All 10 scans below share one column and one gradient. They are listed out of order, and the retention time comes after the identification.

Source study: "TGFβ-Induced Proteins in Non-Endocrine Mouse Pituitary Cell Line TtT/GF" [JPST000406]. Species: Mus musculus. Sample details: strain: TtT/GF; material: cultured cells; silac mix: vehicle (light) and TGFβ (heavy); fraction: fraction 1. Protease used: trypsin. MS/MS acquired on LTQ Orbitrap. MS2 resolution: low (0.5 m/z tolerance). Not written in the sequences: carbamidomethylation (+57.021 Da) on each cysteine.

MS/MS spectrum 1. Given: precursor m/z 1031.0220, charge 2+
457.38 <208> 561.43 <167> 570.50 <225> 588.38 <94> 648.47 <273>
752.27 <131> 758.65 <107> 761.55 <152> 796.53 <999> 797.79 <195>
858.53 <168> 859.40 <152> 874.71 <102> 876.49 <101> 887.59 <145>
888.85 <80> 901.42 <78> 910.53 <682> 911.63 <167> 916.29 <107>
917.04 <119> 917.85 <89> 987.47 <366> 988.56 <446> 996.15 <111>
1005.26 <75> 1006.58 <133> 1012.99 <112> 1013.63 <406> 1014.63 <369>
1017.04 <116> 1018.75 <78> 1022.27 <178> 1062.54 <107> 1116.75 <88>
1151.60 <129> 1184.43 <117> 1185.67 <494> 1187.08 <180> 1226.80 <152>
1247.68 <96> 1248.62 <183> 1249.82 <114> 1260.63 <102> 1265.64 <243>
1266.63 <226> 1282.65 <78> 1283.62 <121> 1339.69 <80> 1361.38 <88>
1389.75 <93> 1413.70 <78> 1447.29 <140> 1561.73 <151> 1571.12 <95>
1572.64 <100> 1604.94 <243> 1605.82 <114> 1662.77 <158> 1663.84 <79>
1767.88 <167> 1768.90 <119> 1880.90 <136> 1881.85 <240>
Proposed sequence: LDVATDNFFQNPELYIR[Label:13C(6)]
Confidence: 99%
Other contenders: none
Interpreted peaks:
457.38 <208> [y3] 561.43 <167> [?] 570.50 <225> [y4] 588.38 <94> [?] 648.47 <273> [?]
752.27 <131> [?] 758.65 <107> [?] 761.55 <152> [?] 796.53 <999> [y6] 797.79 <195> [?]
858.53 <168> [b8-H2O or y14-H2O 2+] 859.40 <152> [?] 874.71 <102> [?] 876.49 <101> [b8] 887.59 <145> [?]
888.85 <80> [?] 901.42 <78> [?] 910.53 <682> [y7] 911.63 <167> [y7 isotope] 916.29 <107> [?]
917.04 <119> [y15 2+] 917.85 <89> [?] 987.47 <366> [?] 988.56 <446> [?] 996.15 <111> [?]
1005.26 <75> [?] 1006.58 <133> [b9-NH3] 1012.99 <112> [?] 1013.63 <406> [?] 1014.63 <369> [?]
1017.04 <116> [?] 1018.75 <78> [?] 1022.27 <178> [precursor-H2O 2+] 1062.54 <107> [?] 1116.75 <88> [?]
1151.60 <129> [b10] 1184.43 <117> [?] 1185.67 <494> [y9] 1187.08 <180> [?] 1226.80 <152> [?]
1247.68 <96> [b11-H2O] 1248.62 <183> [b11-NH3] 1249.82 <114> [b11-NH3 isotope] 1260.63 <102> [?] 1265.64 <243> [b11]
1266.63 <226> [b11 isotope] 1282.65 <78> [?] 1283.62 <121> [?] 1339.69 <80> [?] 1361.38 <88> [?]
1389.75 <93> [?] 1413.70 <78> [?] 1447.29 <140> [?] 1561.73 <151> [y12] 1571.12 <95> [?]
1572.64 <100> [?] 1604.94 <243> [b14] 1605.82 <114> [b14 isotope] 1662.77 <158> [y13] 1663.84 <79> [y13 isotope]
1767.88 <167> [b15] 1768.90 <119> [b15 isotope] 1880.90 <136> [b16] 1881.85 <240> [?]
Recorded at 87.1 min

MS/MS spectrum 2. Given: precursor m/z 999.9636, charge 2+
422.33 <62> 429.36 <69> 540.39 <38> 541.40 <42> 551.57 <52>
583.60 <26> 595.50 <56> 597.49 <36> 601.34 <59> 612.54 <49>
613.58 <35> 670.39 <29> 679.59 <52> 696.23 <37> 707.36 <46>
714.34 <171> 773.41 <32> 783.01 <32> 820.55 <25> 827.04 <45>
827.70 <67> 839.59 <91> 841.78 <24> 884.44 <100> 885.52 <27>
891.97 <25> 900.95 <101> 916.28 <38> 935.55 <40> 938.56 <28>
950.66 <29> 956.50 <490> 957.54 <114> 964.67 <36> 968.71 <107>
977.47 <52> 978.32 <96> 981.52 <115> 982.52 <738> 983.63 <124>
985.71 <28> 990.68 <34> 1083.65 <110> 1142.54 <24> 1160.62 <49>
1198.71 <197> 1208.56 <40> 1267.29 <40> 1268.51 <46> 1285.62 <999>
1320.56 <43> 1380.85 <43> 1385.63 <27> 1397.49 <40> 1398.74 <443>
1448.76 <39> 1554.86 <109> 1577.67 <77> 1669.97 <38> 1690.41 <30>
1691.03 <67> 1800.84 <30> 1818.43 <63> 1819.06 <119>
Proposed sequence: VVMDGVISDDECQELQR[Label:13C(6)]
Confidence: 99%
Other contenders: none
Interpreted peaks:
422.33 <62> [y3] 429.36 <69> [?] 540.39 <38> [?] 541.40 <42> [?] 551.57 <52> [y4]
583.60 <26> [b6-H2O] 595.50 <56> [?] 597.49 <36> [?] 601.34 <59> [b6] 612.54 <49> [?]
613.58 <35> [?] 670.39 <29> [?] 679.59 <52> [y5] 696.23 <37> [?] 707.36 <46> [?]
714.34 <171> [b7] 773.41 <32> [?] 783.01 <32> [?] 820.55 <25> [?] 827.04 <45> [?]
827.70 <67> [?] 839.59 <91> [y6] 841.78 <24> [?] 884.44 <100> [?] 885.52 <27> [?]
891.97 <25> [?] 900.95 <101> [y15 2+] 916.28 <38> [?] 935.55 <40> [?] 938.56 <28> [?]
950.66 <29> [?] 956.50 <490> [?] 957.54 <114> [?] 964.67 <36> [?] 968.71 <107> [y7]
977.47 <52> [?] 978.32 <96> [?] 981.52 <115> [?] 982.52 <738> [?] 983.63 <124> [?]
985.71 <28> [?] 990.68 <34> [?] 1083.65 <110> [y8] 1142.54 <24> [b11-H2O] 1160.62 <49> [b11]
1198.71 <197> [y9] 1208.56 <40> [?] 1267.29 <40> [?] 1268.51 <46> [?] 1285.62 <999> [y10]
1320.56 <43> [b12] 1380.85 <43> [y11-H2O] 1385.63 <27> [?] 1397.49 <40> [?] 1398.74 <443> [y11]
1448.76 <39> [b13] 1554.86 <109> [y13] 1577.67 <77> [b14] 1669.97 <38> [y14] 1690.41 <30> [?]
1691.03 <67> [b15] 1800.84 <30> [?] 1818.43 <63> [?] 1819.06 <119> [b16]
Recorded at 49.1 min

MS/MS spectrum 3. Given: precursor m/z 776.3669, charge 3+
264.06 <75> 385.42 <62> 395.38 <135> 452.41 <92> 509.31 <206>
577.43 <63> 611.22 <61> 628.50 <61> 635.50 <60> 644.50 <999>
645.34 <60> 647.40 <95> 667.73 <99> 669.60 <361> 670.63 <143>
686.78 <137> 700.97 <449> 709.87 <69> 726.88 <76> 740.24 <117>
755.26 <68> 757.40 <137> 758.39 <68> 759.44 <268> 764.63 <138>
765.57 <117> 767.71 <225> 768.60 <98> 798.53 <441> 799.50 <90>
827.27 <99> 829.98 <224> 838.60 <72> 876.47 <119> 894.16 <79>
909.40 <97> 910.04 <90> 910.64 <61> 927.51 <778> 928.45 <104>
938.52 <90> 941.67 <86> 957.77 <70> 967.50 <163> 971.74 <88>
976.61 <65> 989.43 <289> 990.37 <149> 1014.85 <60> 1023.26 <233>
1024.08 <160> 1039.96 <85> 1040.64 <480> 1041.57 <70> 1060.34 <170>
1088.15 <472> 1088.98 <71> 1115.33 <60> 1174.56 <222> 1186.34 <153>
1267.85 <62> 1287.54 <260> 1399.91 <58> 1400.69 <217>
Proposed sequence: MAEDQAETIANLIEECGGLEK[Label:13C(6)]
Confidence: 99%
Other contenders: none
Interpreted peaks:
264.06 <75> [y2-H2O] 385.42 <62> [?] 395.38 <135> [y3] 452.41 <92> [y4] 509.31 <206> [y5]
577.43 <63> [y10 2+] 611.22 <61> [?] 628.50 <61> [?] 635.50 <60> [b12-H2O 2+] 644.50 <999> [b12 2+]
645.34 <60> [?] 647.40 <95> [?] 667.73 <99> [?] 669.60 <361> [y6 or y12 2+] 670.63 <143> [?]
686.78 <137> [?] 700.97 <449> [b13 2+] 709.87 <69> [?] 726.88 <76> [y13 2+] 740.24 <117> [?]
755.26 <68> [?] 757.40 <137> [b7-H2O] 758.39 <68> [?] 759.44 <268> [?] 764.63 <138> [?]
765.57 <117> [?] 767.71 <225> [?] 768.60 <98> [?] 798.53 <441> [y7] 799.50 <90> [y7 isotope]
827.27 <99> [?] 829.98 <224> [b15 2+] 838.60 <72> [?] 876.47 <119> [b8] 894.16 <79> [?]
909.40 <97> [y8-H2O] 910.04 <90> [b16 2+] 910.64 <61> [?] 927.51 <778> [y8] 928.45 <104> [y8 isotope]
938.52 <90> [b17 2+] 941.67 <86> [?] 957.77 <70> [?] 967.50 <163> [?] 971.74 <88> [?]
976.61 <65> [?] 989.43 <289> [b9] 990.37 <149> [b9 isotope] 1014.85 <60> [?] 1023.26 <233> [?]
1024.08 <160> [?] 1039.96 <85> [?] 1040.64 <480> [y9] 1041.57 <70> [y9 isotope] 1060.34 <170> [b10]
1088.15 <472> [b20 2+] 1088.98 <71> [?] 1115.33 <60> [?] 1174.56 <222> [b11] 1186.34 <153> [?]
1267.85 <62> [y11] 1287.54 <260> [b12] 1399.91 <58> [?] 1400.69 <217> [b13]
Recorded at 88.6 min

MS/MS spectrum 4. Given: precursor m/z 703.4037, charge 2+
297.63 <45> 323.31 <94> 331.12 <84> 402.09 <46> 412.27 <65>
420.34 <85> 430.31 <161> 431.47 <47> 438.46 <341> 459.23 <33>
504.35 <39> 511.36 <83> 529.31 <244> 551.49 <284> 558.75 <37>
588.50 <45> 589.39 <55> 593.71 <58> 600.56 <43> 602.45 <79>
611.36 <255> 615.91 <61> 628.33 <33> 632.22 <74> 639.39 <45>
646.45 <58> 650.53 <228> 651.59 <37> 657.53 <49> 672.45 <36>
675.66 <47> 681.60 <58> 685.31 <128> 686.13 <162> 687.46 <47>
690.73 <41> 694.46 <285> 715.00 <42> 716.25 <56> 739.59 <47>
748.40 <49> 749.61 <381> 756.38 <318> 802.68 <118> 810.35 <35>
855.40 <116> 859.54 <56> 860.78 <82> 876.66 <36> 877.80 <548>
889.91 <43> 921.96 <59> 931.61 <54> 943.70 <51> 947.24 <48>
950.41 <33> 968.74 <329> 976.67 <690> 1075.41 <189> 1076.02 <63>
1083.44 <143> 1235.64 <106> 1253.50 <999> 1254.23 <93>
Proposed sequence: DSQVVQVVLDGLK[Label:13C(6)]
Confidence: 99%
Other contenders: none
Interpreted peaks:
297.63 <45> [?] 323.31 <94> [y3] 331.12 <84> [b3] 402.09 <46> [?] 412.27 <65> [b4-H2O]
420.34 <85> [y4-H2O] 430.31 <161> [b4] 431.47 <47> [b4 isotope] 438.46 <341> [y4] 459.23 <33> [?]
504.35 <39> [?] 511.36 <83> [b5-H2O] 529.31 <244> [b5] 551.49 <284> [y5] 558.75 <37> [?]
588.50 <45> [?] 589.39 <55> [?] 593.71 <58> [?] 600.56 <43> [?] 602.45 <79> [y11 2+]
611.36 <255> [?] 615.91 <61> [?] 628.33 <33> [?] 632.22 <74> [?] 639.39 <45> [b6-H2O]
646.45 <58> [?] 650.53 <228> [y6] 651.59 <37> [y6 isotope] 657.53 <49> [b6] 672.45 <36> [?]
675.66 <47> [?] 681.60 <58> [?] 685.31 <128> [?] 686.13 <162> [?] 687.46 <47> [?]
690.73 <41> [?] 694.46 <285> [precursor-H2O 2+] 715.00 <42> [?] 716.25 <56> [?] 739.59 <47> [?]
748.40 <49> [?] 749.61 <381> [y7] 756.38 <318> [b7] 802.68 <118> [?] 810.35 <35> [?]
855.40 <116> [b8] 859.54 <56> [y8-H2O] 860.78 <82> [?] 876.66 <36> [?] 877.80 <548> [y8]
889.91 <43> [?] 921.96 <59> [?] 931.61 <54> [?] 943.70 <51> [?] 947.24 <48> [?]
950.41 <33> [?] 968.74 <329> [b9] 976.67 <690> [y9] 1075.41 <189> [?] 1076.02 <63> [?]
1083.44 <143> [b10] 1235.64 <106> [b12-H2O] 1253.50 <999> [b12] 1254.23 <93> [?]
Recorded at 81.2 min

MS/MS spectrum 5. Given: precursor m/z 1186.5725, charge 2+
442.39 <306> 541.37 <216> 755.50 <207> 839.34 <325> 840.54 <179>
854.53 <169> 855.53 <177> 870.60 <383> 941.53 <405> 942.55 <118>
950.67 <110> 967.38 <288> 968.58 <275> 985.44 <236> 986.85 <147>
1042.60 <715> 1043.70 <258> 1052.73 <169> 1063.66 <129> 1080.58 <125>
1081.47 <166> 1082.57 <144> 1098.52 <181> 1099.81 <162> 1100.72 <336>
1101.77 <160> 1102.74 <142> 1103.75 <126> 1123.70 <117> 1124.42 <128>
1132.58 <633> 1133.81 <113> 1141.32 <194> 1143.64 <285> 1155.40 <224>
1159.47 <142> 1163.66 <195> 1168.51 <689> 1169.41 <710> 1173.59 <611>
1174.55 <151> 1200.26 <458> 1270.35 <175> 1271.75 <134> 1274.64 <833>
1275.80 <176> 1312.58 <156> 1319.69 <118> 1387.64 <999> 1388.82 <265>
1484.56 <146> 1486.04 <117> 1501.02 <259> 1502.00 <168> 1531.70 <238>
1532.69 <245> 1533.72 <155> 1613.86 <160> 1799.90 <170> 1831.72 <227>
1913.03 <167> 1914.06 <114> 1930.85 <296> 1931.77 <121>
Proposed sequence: ELTNDGELILTMTADDVVCTR[Label:13C(6)]
Confidence: 99%
Other contenders: none
Interpreted peaks:
442.39 <306> [y3] 541.37 <216> [y4] 755.50 <207> [y6] 839.34 <325> [?] 840.54 <179> [?]
854.53 <169> [b8-H2O] 855.53 <177> [b8-NH3] 870.60 <383> [y7] 941.53 <405> [y8] 942.55 <118> [y8 isotope]
950.67 <110> [?] 967.38 <288> [b9-H2O] 968.58 <275> [?] 985.44 <236> [b9] 986.85 <147> [?]
1042.60 <715> [y9] 1043.70 <258> [y9 isotope] 1052.73 <169> [?] 1063.66 <129> [?] 1080.58 <125> [b10-H2O]
1081.47 <166> [b10-NH3] 1082.57 <144> [b10-NH3 isotope] 1098.52 <181> [b10] 1099.81 <162> [?] 1100.72 <336> [?]
1101.77 <160> [?] 1102.74 <142> [?] 1103.75 <126> [?] 1123.70 <117> [?] 1124.42 <128> [?]
1132.58 <633> [?] 1133.81 <113> [?] 1141.32 <194> [?] 1143.64 <285> [?] 1155.40 <224> [?]
1159.47 <142> [?] 1163.66 <195> [?] 1168.51 <689> [?] 1169.41 <710> [?] 1173.59 <611> [y10]
1174.55 <151> [y10 isotope] 1200.26 <458> [?] 1270.35 <175> [?] 1271.75 <134> [?] 1274.64 <833> [y11]
1275.80 <176> [y11 isotope] 1312.58 <156> [b12-H2O] 1319.69 <118> [?] 1387.64 <999> [y12] 1388.82 <265> [y12 isotope]
1484.56 <146> [?] 1486.04 <117> [?] 1501.02 <259> [y13] 1502.00 <168> [y13 isotope] 1531.70 <238> [?]
1532.69 <245> [?] 1533.72 <155> [?] 1613.86 <160> [y14] 1799.90 <170> [y16] 1831.72 <227> [b17]
1913.03 <167> [b18-H2O] 1914.06 <114> [b18-H2O isotope] 1930.85 <296> [b18] 1931.77 <121> [b18 isotope]
Recorded at 119.8 min

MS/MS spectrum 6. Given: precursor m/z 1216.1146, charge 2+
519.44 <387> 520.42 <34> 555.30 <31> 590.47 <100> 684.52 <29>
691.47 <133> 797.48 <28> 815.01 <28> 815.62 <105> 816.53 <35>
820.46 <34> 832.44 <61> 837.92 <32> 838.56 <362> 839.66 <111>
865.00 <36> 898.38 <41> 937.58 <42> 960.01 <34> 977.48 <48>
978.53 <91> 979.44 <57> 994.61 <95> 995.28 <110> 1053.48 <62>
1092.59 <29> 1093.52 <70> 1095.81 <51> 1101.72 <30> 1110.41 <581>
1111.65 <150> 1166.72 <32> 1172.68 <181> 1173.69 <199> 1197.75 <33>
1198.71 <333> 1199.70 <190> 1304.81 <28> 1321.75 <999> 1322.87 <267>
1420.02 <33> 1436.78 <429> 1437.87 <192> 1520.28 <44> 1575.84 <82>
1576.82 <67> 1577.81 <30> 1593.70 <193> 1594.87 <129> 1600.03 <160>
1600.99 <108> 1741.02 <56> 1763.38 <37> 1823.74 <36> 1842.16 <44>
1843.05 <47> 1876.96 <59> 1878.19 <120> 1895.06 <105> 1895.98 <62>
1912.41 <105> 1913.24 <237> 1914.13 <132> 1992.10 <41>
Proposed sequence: VLLNDGGYYDPETGVFTAPLAGR[Label:13C(6)]
Confidence: 99%
Other contenders: none
Interpreted peaks:
519.44 <387> [y5] 520.42 <34> [y5 isotope] 555.30 <31> [b5] 590.47 <100> [y6] 684.52 <29> [?]
691.47 <133> [y7] 797.48 <28> [?] 815.01 <28> [?] 815.62 <105> [b8-NH3] 816.53 <35> [b8-NH3 isotope]
820.46 <34> [y8-H2O] 832.44 <61> [b8] 837.92 <32> [?] 838.56 <362> [y8] 839.66 <111> [y8 isotope]
865.00 <36> [?] 898.38 <41> [?] 937.58 <42> [y9] 960.01 <34> [?] 977.48 <48> [b9-H2O]
978.53 <91> [b9-NH3] 979.44 <57> [b9-NH3 isotope] 994.61 <95> [y10] 995.28 <110> [b9] 1053.48 <62> [y20 2+]
1092.59 <29> [b10-H2O] 1093.52 <70> [b10-NH3] 1095.81 <51> [y11] 1101.72 <30> [?] 1110.41 <581> [b10 or y21 2+]
1111.65 <150> [?] 1166.72 <32> [y22 2+] 1172.68 <181> [?] 1173.69 <199> [?] 1197.75 <33> [?]
1198.71 <333> [?] 1199.70 <190> [?] 1304.81 <28> [y13-NH3] 1321.75 <999> [y13] 1322.87 <267> [y13 isotope]
1420.02 <33> [?] 1436.78 <429> [y14] 1437.87 <192> [y14 isotope] 1520.28 <44> [?] 1575.84 <82> [b15-H2O]
1576.82 <67> [?] 1577.81 <30> [?] 1593.70 <193> [b15] 1594.87 <129> [b15 isotope] 1600.03 <160> [y15]
1600.99 <108> [y15 isotope] 1741.02 <56> [b16] 1763.38 <37> [?] 1823.74 <36> [b17-H2O] 1842.16 <44> [?]
1843.05 <47> [?] 1876.96 <59> [y18] 1878.19 <120> [?] 1895.06 <105> [b18-H2O] 1895.98 <62> [?]
1912.41 <105> [?] 1913.24 <237> [?] 1914.13 <132> [?] 1992.10 <41> [?]
Recorded at 79.5 min

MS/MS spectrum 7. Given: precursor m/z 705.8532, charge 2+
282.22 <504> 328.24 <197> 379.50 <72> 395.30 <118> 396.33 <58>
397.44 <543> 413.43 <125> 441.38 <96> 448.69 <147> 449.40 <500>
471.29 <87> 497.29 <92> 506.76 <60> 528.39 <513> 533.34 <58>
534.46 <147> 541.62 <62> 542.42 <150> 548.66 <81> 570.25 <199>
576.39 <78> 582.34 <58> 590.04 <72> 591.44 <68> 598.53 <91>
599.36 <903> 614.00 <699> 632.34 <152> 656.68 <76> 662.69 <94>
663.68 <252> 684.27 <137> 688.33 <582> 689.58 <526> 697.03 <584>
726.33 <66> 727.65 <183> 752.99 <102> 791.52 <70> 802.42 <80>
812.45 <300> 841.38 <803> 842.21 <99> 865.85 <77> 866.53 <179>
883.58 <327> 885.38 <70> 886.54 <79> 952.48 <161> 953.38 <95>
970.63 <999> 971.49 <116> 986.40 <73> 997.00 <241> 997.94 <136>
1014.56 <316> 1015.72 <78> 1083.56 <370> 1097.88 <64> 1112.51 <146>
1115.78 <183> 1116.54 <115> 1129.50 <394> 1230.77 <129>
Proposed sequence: VDILENQAMDTR[Label:13C(6)]
Confidence: 99%
Other contenders: none
Interpreted peaks:
282.22 <504> [y2] 328.24 <197> [b3] 379.50 <72> [?] 395.30 <118> [?] 396.33 <58> [?]
397.44 <543> [y3] 413.43 <125> [a4] 441.38 <96> [b4] 448.69 <147> [?] 449.40 <500> [?]
471.29 <87> [?] 497.29 <92> [?] 506.76 <60> [?] 528.39 <513> [y4] 533.34 <58> [y9-H2O 2+]
534.46 <147> [?] 541.62 <62> [?] 542.42 <150> [a5 or y9 2+] 548.66 <81> [?] 570.25 <199> [b5]
576.39 <78> [?] 582.34 <58> [y5-NH3] 590.04 <72> [y10-H2O 2+] 591.44 <68> [?] 598.53 <91> [?]
599.36 <903> [y5] 614.00 <699> [?] 632.34 <152> [?] 656.68 <76> [?] 662.69 <94> [?]
663.68 <252> [?] 684.27 <137> [b6] 688.33 <582> [?] 689.58 <526> [?] 697.03 <584> [precursor-H2O 2+]
726.33 <66> [?] 727.65 <183> [y6] 752.99 <102> [?] 791.52 <70> [?] 802.42 <80> [?]
812.45 <300> [b7] 841.38 <803> [y7] 842.21 <99> [y7 isotope] 865.85 <77> [?] 866.53 <179> [b8-NH3]
883.58 <327> [b8] 885.38 <70> [?] 886.54 <79> [?] 952.48 <161> [y8-H2O] 953.38 <95> [y8-H2O isotope]
970.63 <999> [y8] 971.49 <116> [y8 isotope] 986.40 <73> [?] 997.00 <241> [?] 997.94 <136> [?]
1014.56 <316> [b9] 1015.72 <78> [b9 isotope] 1083.56 <370> [y9] 1097.88 <64> [?] 1112.51 <146> [b10-NH3]
1115.78 <183> [?] 1116.54 <115> [?] 1129.50 <394> [b10] 1230.77 <129> [b11]
Recorded at 44.8 min

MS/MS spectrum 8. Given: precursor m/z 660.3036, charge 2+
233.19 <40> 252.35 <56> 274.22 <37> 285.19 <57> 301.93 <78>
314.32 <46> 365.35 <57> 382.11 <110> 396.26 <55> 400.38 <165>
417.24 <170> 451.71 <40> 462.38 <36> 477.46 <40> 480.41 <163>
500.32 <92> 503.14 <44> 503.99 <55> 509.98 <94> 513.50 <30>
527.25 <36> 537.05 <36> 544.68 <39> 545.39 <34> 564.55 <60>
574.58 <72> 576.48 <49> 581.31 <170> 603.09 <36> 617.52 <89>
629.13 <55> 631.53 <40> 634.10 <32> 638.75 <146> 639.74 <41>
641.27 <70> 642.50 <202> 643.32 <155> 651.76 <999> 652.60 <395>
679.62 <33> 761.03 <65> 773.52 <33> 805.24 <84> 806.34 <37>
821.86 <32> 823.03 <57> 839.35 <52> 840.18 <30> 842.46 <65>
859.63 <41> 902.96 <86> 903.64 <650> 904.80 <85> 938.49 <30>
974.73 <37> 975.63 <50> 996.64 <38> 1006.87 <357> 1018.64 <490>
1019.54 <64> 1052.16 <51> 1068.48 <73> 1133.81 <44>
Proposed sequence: WDDPYYDIAR[Label:13C(6)]
Confidence: 99%
Other contenders: none
Interpreted peaks:
233.19 <40> [?] 252.35 <56> [y2] 274.22 <37> [a2] 285.19 <57> [?] 301.93 <78> [?]
314.32 <46> [?] 365.35 <57> [y3] 382.11 <110> [?] 396.26 <55> [?] 400.38 <165> [?]
417.24 <170> [b3] 451.71 <40> [?] 462.38 <36> [y4-H2O] 477.46 <40> [?] 480.41 <163> [y4]
500.32 <92> [?] 503.14 <44> [?] 503.99 <55> [?] 509.98 <94> [y8 2+] 513.50 <30> [?]
527.25 <36> [?] 537.05 <36> [?] 544.68 <39> [?] 545.39 <34> [?] 564.55 <60> [?]
574.58 <72> [?] 576.48 <49> [?] 581.31 <170> [?] 603.09 <36> [?] 617.52 <89> [?]
629.13 <55> [?] 631.53 <40> [?] 634.10 <32> [?] 638.75 <146> [?] 639.74 <41> [?]
641.27 <70> [?] 642.50 <202> [?] 643.32 <155> [?] 651.76 <999> [precursor-H2O 2+] 652.60 <395> [?]
679.62 <33> [?] 761.03 <65> [?] 773.52 <33> [?] 805.24 <84> [?] 806.34 <37> [?]
821.86 <32> [?] 823.03 <57> [?] 839.35 <52> [?] 840.18 <30> [?] 842.46 <65> [?]
859.63 <41> [?] 902.96 <86> [?] 903.64 <650> [y7] 904.80 <85> [y7 isotope] 938.49 <30> [?]
974.73 <37> [?] 975.63 <50> [?] 996.64 <38> [?] 1006.87 <357> [?] 1018.64 <490> [y8]
1019.54 <64> [y8 isotope] 1052.16 <51> [?] 1068.48 <73> [b8] 1133.81 <44> [?]
Recorded at 52.8 min

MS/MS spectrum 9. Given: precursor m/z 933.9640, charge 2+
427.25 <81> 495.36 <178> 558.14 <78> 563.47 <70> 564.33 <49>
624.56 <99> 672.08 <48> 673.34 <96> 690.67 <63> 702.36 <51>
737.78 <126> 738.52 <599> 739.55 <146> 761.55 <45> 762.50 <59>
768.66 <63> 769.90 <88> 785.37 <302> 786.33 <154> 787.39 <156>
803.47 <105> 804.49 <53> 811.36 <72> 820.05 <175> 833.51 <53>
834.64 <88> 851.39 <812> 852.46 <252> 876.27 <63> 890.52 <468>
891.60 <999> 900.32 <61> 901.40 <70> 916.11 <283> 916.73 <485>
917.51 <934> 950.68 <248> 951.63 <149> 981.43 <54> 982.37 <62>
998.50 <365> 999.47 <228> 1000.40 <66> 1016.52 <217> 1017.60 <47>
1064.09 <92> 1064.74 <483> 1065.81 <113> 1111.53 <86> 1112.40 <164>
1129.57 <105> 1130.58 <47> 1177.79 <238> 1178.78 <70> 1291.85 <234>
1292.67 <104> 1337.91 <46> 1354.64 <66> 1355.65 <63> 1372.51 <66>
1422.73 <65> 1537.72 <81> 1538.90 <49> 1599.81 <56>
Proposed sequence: EVTDMNLNVINEGGIDK[Label:13C(6)]
Confidence: 99%
Other contenders: none
Interpreted peaks:
427.25 <81> [b4-H2O] 495.36 <178> [y5] 558.14 <78> [?] 563.47 <70> [?] 564.33 <49> [?]
624.56 <99> [y6] 672.08 <48> [?] 673.34 <96> [b6-NH3] 690.67 <63> [?] 702.36 <51> [?]
737.78 <126> [?] 738.52 <599> [y7] 739.55 <146> [y7 isotope] 761.55 <45> [?] 762.50 <59> [?]
768.66 <63> [?] 769.90 <88> [?] 785.37 <302> [b7-H2O] 786.33 <154> [b7-H2O isotope] 787.39 <156> [?]
803.47 <105> [b7] 804.49 <53> [b7 isotope] 811.36 <72> [?] 820.05 <175> [y15 2+] 833.51 <53> [y8-H2O]
834.64 <88> [y8-NH3] 851.39 <812> [y8] 852.46 <252> [y8 isotope] 876.27 <63> [?] 890.52 <468> [?]
891.60 <999> [?] 900.32 <61> [?] 901.40 <70> [?] 916.11 <283> [?] 916.73 <485> [?]
917.51 <934> [b8] 950.68 <248> [y9] 951.63 <149> [y9 isotope] 981.43 <54> [?] 982.37 <62> [?]
998.50 <365> [b9-H2O] 999.47 <228> [b9-H2O isotope] 1000.40 <66> [?] 1016.52 <217> [b9] 1017.60 <47> [b9 isotope]
1064.09 <92> [?] 1064.74 <483> [y10] 1065.81 <113> [y10 isotope] 1111.53 <86> [?] 1112.40 <164> [?]
1129.57 <105> [b10] 1130.58 <47> [b10 isotope] 1177.79 <238> [y11] 1178.78 <70> [y11 isotope] 1291.85 <234> [y12]
1292.67 <104> [y12 isotope] 1337.91 <46> [?] 1354.64 <66> [b12-H2O] 1355.65 <63> [?] 1372.51 <66> [?]
1422.73 <65> [y13] 1537.72 <81> [?] 1538.90 <49> [?] 1599.81 <56> [b15]
Recorded at 59.4 min

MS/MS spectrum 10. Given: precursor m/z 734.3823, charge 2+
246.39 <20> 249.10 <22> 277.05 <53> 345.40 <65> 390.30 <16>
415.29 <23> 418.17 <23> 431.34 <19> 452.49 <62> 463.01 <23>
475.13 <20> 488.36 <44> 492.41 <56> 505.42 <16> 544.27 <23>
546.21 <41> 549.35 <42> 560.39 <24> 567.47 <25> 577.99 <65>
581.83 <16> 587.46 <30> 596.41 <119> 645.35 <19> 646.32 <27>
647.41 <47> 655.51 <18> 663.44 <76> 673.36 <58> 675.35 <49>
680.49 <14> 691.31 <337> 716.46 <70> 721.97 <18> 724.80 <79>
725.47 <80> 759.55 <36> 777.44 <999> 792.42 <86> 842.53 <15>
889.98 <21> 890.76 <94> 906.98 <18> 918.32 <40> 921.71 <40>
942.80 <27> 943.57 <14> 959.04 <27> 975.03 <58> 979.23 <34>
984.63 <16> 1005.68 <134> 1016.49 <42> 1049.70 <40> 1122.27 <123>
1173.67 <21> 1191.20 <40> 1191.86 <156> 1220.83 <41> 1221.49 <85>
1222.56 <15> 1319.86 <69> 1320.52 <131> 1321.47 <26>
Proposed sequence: FEWDLPLDGTLR[Label:13C(6)]
Confidence: 99%
Other contenders: none
Interpreted peaks:
246.39 <20> [?] 249.10 <22> [a2] 277.05 <53> [b2] 345.40 <65> [?] 390.30 <16> [?]
415.29 <23> [?] 418.17 <23> [?] 431.34 <19> [?] 452.49 <62> [y4] 463.01 <23> [b3]
475.13 <20> [?] 488.36 <44> [?] 492.41 <56> [?] 505.42 <16> [?] 544.27 <23> [?]
546.21 <41> [?] 549.35 <42> [y5-H2O] 560.39 <24> [b4-H2O] 567.47 <25> [y5] 577.99 <65> [?]
581.83 <16> [?] 587.46 <30> [?] 596.41 <119> [y10 2+] 645.35 <19> [?] 646.32 <27> [?]
647.41 <47> [?] 655.51 <18> [?] 663.44 <76> [?] 673.36 <58> [b5-H2O] 675.35 <49> [?]
680.49 <14> [?] 691.31 <337> [b5] 716.46 <70> [?] 721.97 <18> [?] 724.80 <79> [?]
725.47 <80> [precursor-H2O 2+] 759.55 <36> [y7-H2O] 777.44 <999> [y7] 792.42 <86> [?] 842.53 <15> [?]
889.98 <21> [?] 890.76 <94> [y8] 906.98 <18> [?] 918.32 <40> [?] 921.71 <40> [?]
942.80 <27> [?] 943.57 <14> [?] 959.04 <27> [?] 975.03 <58> [?] 979.23 <34> [?]
984.63 <16> [?] 1005.68 <134> [y9] 1016.49 <42> [b8] 1049.70 <40> [?] 1122.27 <123> [?]
1173.67 <21> [y10-H2O] 1191.20 <40> [?] 1191.86 <156> [y10] 1220.83 <41> [?] 1221.49 <85> [?]
1222.56 <15> [?] 1319.86 <69> [?] 1320.52 <131> [y11] 1321.47 <26> [y11 isotope]
Recorded at 86.3 min